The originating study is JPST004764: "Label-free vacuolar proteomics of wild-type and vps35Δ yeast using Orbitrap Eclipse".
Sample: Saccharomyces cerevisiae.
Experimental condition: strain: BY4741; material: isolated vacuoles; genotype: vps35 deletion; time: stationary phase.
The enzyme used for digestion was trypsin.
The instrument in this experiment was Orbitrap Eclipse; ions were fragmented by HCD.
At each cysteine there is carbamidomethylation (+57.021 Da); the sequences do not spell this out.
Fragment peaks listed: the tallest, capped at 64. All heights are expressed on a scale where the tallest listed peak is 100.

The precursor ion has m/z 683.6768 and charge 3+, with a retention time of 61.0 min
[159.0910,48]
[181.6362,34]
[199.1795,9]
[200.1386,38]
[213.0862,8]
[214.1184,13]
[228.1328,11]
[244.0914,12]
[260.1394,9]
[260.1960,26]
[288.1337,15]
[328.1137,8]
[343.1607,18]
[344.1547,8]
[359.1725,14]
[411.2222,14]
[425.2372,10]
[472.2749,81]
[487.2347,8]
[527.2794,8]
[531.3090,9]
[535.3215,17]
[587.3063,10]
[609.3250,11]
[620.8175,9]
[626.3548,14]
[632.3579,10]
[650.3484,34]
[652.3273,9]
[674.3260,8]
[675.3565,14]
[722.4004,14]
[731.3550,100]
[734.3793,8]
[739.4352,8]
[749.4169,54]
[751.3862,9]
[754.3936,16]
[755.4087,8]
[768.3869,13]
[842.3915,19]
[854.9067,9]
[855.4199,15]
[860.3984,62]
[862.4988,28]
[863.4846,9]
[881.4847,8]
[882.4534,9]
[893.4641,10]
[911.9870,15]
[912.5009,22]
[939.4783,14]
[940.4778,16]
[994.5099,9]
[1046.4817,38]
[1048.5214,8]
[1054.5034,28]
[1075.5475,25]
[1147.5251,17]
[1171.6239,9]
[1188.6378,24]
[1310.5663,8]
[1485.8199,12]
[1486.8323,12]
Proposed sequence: VNELGLLYTWEGSDPDLK (99%)
Mods: none
Calculated mass: 2048.0102 Da
Precursor mass error: -0.8 ppm
Share of listed intensity explained: 47%
Bonds covered: 12 of 17
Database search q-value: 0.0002
Source protein: Carboxypeptidase S (CPS1, P27614)
Position in protein: 144-161
Explained peaks:
  260.1960 y2
  472.2749 y4
  587.3063 y5
  674.3260 y6
  731.3550 y7
  860.3984 y8
  1046.4817 y9
  1147.5251 y10
  214.1184 b2
  343.1607 b3
  626.3548 b6
  739.4352 b7
  228.1328 y4-NH3++
  842.3915 y8-H2O
  609.3250 b6-NH3
  722.4004 b7-NH3
  1171.6239 b10-H2O
  213.0862 DP internal
  244.0914 NE internal
  260.1394 TW-CO internal
  288.1337 TW internal
  328.1137 DPD internal
  159.0910 W immonium